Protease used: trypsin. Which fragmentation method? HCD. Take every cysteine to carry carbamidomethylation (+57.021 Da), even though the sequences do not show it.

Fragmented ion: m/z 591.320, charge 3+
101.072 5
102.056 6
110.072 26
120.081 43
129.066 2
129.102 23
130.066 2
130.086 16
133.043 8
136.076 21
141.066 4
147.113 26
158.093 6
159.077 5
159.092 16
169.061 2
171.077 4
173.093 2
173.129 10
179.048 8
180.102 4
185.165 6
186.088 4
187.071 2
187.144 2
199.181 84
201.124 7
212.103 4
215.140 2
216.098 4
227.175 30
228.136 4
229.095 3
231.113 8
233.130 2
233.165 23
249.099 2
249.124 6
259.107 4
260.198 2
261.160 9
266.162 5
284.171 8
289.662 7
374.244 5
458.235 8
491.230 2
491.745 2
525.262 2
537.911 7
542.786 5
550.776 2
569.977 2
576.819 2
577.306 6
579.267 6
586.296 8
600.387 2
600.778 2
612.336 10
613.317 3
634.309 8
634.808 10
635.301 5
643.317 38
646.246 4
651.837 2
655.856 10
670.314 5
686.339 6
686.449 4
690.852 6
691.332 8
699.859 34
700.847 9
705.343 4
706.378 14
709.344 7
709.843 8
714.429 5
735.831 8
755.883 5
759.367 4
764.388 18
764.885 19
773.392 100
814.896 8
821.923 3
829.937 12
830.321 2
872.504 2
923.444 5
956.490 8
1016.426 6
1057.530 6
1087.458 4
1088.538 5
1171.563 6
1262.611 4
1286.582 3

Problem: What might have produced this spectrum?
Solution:
#1 IIFLNNTGGLRDSSHK, secure

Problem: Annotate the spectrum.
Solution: y1 +K at 147.113, y2 +H at 284.171, y4 +SS at 458.235, y9 at 956.490, y10 +T at 1057.530, y11^2+ +N at 586.296, y12^2+ +N at 643.317, y13^2+ +L at 699.859, y14^2+ +F at 773.392, y15^2+ +I at 829.937, b2 +II at 227.175, b3 +F at 374.244, y1-H2O at 129.102, y1-NH3 at 130.086, y2-H2O at 266.162, y12-H2O^2+ at 634.309, y12-NH3^2+ at 634.808, y13-H2O^2+ at 690.852, y14-H2O^2+ at 764.388, y14-NH3^2+ at 764.885, a2 at 199.181, internal-TG-H2O at 141.066, internal-TG at 159.077, internal-NT at 216.098, internal-LN at 228.136, internal-NN at 229.095, internal-IF-CO at 233.165, internal-IF at 261.160, imm(H) at 110.072, imm(F) at 120.081

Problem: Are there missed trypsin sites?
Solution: Missed cleavage count: 1; located after R11.